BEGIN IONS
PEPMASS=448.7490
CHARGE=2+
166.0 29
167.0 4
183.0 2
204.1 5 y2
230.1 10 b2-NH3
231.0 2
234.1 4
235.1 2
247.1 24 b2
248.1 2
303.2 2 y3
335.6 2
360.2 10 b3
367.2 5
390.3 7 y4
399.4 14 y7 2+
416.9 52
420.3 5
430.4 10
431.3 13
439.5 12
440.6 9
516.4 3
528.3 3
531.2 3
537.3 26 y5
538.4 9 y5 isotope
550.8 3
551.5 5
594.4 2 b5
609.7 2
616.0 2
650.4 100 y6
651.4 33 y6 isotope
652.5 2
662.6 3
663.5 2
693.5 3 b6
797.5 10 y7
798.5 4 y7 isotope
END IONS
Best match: VM(+15.99)IFSVGK - high
Modified residues: oxidation on M2
Molecular formula: C41H69N9O11S
Calculated monoisotopic mass: 895.4837 Da
Intensity explained: 59%
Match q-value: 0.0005
From protein: Cytochrome P450 1B1 (CYP1B1, Q16678)
Protein's organism: Homo sapiens
Observed mass: 895.483 Da
Order not shown by the fragments: G7-K8

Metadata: Species of origin: Homo sapiens. Recorded for this sample: strain: MCF-7; material: cells; extract: immunoprecipitate, in-gel trypsin digest. Digested with trypsin. Fragment m/z values are accurate only to about 0.5.